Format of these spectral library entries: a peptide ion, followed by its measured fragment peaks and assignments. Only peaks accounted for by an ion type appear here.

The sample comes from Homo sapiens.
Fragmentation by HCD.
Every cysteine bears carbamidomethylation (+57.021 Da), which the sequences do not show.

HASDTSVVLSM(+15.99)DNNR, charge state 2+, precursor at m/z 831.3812
110.072 63 imm H
173.128 3 int(LS-CO)
175.119 18 y1
181.108 34 a2
201.123 7 int(LS)
209.103 100 b2
296.135 7 b3
403.205 16 y3
411.162 21 b4
494.198 4 b5-H2O
512.211 8 b5
518.231 4 y4
581.231 4 b6-H2O
599.240 6 b6
680.295 9 b7-H2O
688.300 10 y6-CH4SO
698.310 10 b7
752.298 12 y6
797.380 13 b8
799.382 58 precursor-CH4SO 2+
801.386 15 y7-CH4SO
822.374 22 precursor-H2O 2+
865.384 15 y7
900.457 11 y8-CH4SO
910.461 11 b9
964.451 18 y8
999.519 5 y9-CH4SO
1063.518 8 y9
1086.553 7 y10-CH4SO
1150.552 8 y10
1187.604 11 y11-CH4SO
1251.597 11 y11
1302.620 5 y12-CH4SO
1366.622 7 y12
1389.660 33 y13-CH4SO
1453.658 36 y13
1460.700 12 y14-CH4SO
1524.694 13 y14
Confidence: 99%